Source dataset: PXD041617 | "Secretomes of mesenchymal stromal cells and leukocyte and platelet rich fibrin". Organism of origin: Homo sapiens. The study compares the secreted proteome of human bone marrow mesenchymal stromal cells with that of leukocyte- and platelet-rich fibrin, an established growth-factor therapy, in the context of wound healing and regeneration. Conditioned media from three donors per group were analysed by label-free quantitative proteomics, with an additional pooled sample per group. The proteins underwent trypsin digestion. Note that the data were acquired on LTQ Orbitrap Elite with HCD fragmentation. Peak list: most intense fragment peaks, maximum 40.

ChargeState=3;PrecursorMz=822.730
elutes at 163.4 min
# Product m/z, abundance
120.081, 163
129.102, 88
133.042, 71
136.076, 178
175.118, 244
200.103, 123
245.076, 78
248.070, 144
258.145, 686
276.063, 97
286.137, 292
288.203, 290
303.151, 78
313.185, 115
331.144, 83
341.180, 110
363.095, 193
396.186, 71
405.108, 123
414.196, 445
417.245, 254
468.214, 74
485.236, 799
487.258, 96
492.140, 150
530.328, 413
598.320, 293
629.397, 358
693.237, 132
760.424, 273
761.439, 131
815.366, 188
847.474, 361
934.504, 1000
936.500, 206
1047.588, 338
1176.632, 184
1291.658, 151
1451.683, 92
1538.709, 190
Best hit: [Carbamidomethyl]-DLQAIC[Carbamidomethyl]GISC[Carbamidomethyl]DELSSMVLELR 70%
Measured neutral mass: 2465.168 Da
Peaks accounted for: imm(C(cam)) at 133.042, y1 at 175.118, int QA at 200.103, int DE at 245.076, int SC[Carbamidomethyl] at 248.070, a2 at 258.145, int C[Carbamidomethyl]D at 276.063, b2 at 286.137, y2 at 288.203, int LQA at 313.185, int IC[Carbamidomethyl]G at 331.144, int SC[Carbamidomethyl]D at 363.095, b3-H2O at 396.186, int C[Carbamidomethyl]DE at 405.108, b3 at 414.196, y3 at 417.245, b4-NH3 at 468.214, b4 at 485.236, int SC[Carbamidomethyl]DE at 492.140, y4 at 530.328, b5 at 598.320, y5 at 629.397, b7 at 815.366, y7 at 847.474, y8 at 934.504, y9 at 1047.588, y10 at 1176.632, y11 at 1291.658, y12 at 1451.683, y13 at 1538.709